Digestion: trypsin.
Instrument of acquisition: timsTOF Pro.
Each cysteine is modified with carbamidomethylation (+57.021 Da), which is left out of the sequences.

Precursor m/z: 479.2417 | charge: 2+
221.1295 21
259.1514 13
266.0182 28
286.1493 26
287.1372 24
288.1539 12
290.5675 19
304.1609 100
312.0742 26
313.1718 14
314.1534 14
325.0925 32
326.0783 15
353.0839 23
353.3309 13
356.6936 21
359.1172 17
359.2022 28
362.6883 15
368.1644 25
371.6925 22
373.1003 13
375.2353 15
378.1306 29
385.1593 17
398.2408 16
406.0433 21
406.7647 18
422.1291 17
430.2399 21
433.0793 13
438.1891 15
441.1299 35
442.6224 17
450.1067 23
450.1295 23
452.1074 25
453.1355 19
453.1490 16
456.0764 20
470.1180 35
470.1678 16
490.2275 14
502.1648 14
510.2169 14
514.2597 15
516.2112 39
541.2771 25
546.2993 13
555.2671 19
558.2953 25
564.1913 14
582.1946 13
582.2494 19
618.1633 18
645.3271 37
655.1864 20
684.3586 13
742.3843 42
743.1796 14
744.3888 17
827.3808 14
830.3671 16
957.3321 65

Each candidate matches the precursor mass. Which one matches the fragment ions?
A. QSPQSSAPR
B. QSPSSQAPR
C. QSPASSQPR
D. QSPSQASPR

Answer: D

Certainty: 99%
Interpreted peaks: 359.2022 = y(3), 430.2399 = y(4), 558.2953 = y(5), 645.3271 = y(6), 742.3843 = y(7), 371.6925 = y(7)++, 541.2771 = y(5)-NH3, 362.6883 = y(7)-H2O++, 582.2494 = b(6)-NH3